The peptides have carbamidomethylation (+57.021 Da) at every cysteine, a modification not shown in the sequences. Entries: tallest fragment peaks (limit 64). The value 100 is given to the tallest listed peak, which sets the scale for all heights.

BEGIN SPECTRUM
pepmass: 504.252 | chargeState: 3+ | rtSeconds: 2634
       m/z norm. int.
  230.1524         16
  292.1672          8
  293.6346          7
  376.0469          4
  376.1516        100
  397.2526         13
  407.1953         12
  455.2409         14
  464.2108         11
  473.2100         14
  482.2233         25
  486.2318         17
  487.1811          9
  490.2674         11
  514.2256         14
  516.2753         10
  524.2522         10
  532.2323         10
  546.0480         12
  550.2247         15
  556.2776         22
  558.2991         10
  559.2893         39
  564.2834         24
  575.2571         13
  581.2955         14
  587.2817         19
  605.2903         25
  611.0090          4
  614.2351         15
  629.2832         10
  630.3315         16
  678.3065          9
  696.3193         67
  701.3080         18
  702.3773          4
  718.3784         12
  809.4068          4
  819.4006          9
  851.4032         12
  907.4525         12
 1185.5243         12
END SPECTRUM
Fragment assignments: 482.2233: y(4) | 581.2955: y(5) +V | 696.3193: y(6) +D | 809.4068: y(7) +I | 230.1524: b(2) +TK | 490.2674: b(4) +PY | 605.2903: b(5) +D | 464.2108: y(4)-H2O | 678.3065: y(6)-H2O | 587.2817: b(5)-H2O | 376.1516: internal PYD
Peptide matches:
- TKPYDPIDVYDGK - 99%
Modified residues: none | Molecular formula: C69H103N15O23 | Theoretical neutral mass: 1509.7351 Da | Matched intensity: 43% | Bonds covered: 7 of 12 | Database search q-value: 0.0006 | Precursor neutral mass: 1509.734 Da | Residues the ladder does not order: T1-K2, P3-Y4, Y10-K13

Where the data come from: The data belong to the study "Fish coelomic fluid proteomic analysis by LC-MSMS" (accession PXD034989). The proteins had been digested by trypsin. The mass spectrometer was timsTOF Pro.